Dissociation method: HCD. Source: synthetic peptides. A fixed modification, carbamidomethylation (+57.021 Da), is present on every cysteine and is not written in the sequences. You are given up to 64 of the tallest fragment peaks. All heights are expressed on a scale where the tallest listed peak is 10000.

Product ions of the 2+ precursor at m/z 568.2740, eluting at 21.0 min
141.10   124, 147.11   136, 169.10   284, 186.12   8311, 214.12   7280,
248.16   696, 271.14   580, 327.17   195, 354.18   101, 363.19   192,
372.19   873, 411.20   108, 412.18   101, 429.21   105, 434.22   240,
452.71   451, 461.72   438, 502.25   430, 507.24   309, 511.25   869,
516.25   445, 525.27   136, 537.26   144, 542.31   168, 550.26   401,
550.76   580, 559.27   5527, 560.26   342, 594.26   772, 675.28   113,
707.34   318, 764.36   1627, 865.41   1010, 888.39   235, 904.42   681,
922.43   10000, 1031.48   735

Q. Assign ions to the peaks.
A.
y(1)+ +K: 147.11
y(2)+ +T: 248.16
y(3)+ +D: 363.19
y(4)+ +A: 434.22
y(5)+ +C: 594.26
y(6)+ +L: 707.34
y(6)++: 354.18
y(7)+ +G: 764.36
y(8)+ +T: 865.41
y(9)+ +G: 922.43
y(9)++: 461.72
y(10)++ +V: 511.25
b(2)+ +NV: 214.12
b(3)+ +G: 271.14
b(4)+ +T: 372.19
b(5)+ +G: 429.21
b(9)+: 888.39
y(9)-H2O+: 904.42
y(9)-H2O++: 452.71
y(10)-H2O++: 502.25
b(5)-H2O+: 411.20
b(5)-NH3+: 412.18
b(6)-NH3+: 525.27
a(2)+: 186.12
prec-H2O++: 559.27

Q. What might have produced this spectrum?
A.
1) NVGTGLCADTK (0.99)

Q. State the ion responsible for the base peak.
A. Peak at m/z 922.43, assigned y(9)+: the last 9 residues (GTGLCADTK), charge 1+.

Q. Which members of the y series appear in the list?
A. y1, y2, y3, y4, y5, y6, y7, y8, y9 and y10.

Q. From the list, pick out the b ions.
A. b2, b3, b4, b5 and b9.

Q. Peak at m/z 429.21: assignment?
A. The ion at m/z 429.21 is b(5)+, corresponding to the first 5 residues (NVGTG), charge 1+.